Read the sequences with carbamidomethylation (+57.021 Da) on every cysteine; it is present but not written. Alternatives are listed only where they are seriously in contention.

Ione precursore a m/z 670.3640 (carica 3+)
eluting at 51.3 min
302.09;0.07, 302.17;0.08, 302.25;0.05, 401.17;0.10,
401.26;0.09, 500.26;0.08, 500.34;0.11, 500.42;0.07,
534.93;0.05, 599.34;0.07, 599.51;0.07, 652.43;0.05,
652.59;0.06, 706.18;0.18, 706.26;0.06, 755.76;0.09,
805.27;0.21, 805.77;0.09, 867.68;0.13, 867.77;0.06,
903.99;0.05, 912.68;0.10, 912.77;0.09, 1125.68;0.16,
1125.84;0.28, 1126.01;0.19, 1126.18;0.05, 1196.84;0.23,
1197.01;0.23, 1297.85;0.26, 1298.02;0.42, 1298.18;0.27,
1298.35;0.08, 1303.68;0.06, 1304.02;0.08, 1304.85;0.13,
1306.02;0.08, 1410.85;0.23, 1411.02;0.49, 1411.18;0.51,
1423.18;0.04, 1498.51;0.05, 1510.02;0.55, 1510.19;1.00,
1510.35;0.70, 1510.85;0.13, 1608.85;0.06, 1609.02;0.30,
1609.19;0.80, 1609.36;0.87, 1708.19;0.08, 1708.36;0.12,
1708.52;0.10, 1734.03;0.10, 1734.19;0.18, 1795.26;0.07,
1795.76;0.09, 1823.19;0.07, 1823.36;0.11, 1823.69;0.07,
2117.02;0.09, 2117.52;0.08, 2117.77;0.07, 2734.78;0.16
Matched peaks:
912.68	y8
534.93	y9 2+ +R
1125.84	y10 +G
1196.84	y11 +A
1298.02	y12 +T
1411.18	y13 +I
706.18	y13 2+
1510.19	y14 +V
755.76	y14 2+
1609.36	y15 +V
805.27	y15 2+
1708.36	y16 +V
1823.36	y17 +D
302.17	b3 +DAD
401.26	b4 +V
500.34	b5 +V
599.51	b6 +V
1734.19	b17
867.68	b17 2+
1304.85	b13-H2O
1306.02	b13-H2O isotope
Sequence: DADVVVITAGRPQKPGETR, probability 99%
Precursor mass error: +0.0 ppm
Intensity explained: 43%
Backbone bonds with an ion: 11 of 18
From protein: L-lactate dehydrogenase (ldh, P62054)
Residues: 74-92
Observed mass: 2008.070 Da

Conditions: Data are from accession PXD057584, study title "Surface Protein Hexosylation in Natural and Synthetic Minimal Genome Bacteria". Organisms in this study: Mycoplasmoides genitalium G37 and Mycoplasma mycoides subsp. capri str. GM12. The study tests whether the surface protein hexosylation system, which uses hexoses cleaved from exogenous oligosaccharides, is conserved in minimal-genome mycoplasmas, including the synthetic minimal bacterium JCVI-Syn3A. Membrane-enriched proteins were digested and analysed by LC-MS/MS to find hexosylated peptides and sites. Sample details: strain: JCVI-Syn3A; material: membrane-enriched cell fraction; genotype: synthetic minimal genome; medium: SP4 medium with 3 mg/mL maltose; time: stationary phase; extract: trypsin/Lys-C digest, C18 cleanup. Protease: trypsin. MS instrument: LTQ Orbitrap Velos Pro. Fragment m/z values are accurate only to about 0.5.